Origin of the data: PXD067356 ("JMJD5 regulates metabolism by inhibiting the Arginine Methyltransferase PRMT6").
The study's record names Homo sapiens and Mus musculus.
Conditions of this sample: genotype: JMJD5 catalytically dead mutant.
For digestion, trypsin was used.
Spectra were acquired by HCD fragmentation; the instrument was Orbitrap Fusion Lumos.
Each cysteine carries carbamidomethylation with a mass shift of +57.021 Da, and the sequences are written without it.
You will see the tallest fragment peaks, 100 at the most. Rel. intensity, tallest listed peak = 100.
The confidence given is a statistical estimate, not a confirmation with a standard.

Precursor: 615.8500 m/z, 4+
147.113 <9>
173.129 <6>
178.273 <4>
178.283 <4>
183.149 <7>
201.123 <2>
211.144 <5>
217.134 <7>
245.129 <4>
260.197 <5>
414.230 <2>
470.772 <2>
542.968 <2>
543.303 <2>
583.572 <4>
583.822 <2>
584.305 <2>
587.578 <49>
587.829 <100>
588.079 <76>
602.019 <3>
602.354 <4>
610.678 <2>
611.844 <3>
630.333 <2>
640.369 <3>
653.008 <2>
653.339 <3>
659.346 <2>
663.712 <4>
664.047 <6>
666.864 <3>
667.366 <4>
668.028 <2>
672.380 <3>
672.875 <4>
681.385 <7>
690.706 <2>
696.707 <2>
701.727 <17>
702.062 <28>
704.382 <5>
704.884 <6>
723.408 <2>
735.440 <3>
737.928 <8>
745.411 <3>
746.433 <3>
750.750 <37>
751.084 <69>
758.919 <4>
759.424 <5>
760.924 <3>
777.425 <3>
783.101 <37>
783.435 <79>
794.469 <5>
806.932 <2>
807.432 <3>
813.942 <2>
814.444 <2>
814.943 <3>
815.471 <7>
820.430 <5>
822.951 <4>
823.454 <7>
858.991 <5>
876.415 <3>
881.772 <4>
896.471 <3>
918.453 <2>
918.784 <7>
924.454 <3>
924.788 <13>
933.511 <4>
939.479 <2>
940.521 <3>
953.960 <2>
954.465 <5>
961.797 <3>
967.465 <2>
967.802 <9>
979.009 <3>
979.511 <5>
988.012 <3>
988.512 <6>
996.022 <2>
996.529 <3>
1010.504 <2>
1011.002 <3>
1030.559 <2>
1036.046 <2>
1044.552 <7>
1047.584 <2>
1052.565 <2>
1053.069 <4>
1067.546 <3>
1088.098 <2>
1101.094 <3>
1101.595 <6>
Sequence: LPFNAQRIISLSRNDFQSLLK - high, 99%
Mods: none; Intensity explained: 68%; Bonds covered: 11 of 20; Precursor neutral mass: 2459.371 Da
Peak identities: 587.829 = y20⁴⁺ M+1, 783.435 = y20³⁺ M+1, 588.079 = y20⁴⁺ M+2, 751.084 = y19³⁺ M+1, 587.578 = y20⁴⁺, 783.101 = y20³⁺, 750.750 = y19³⁺, 702.062 = y18³⁺ M+1, 701.727 = y18³⁺, 147.113 = y1, 1044.552 = b18²⁺, 183.149 = a2, 704.884 = y12²⁺ M+1, 1101.595 = b19²⁺ M+1, 664.047 = y17³⁺ M+1, 260.197 = y2, 211.144 = b2, 704.382 = y12²⁺, 663.712 = y17³⁺, 653.339 = b6-H2O, 1101.094 = b19²⁺, 760.924 = y13²⁺, 735.440 = y6, 696.707 = b18³⁺, 1036.046 = b18-NH3²⁺, 470.772 = b8²⁺, 414.230 = b7²⁺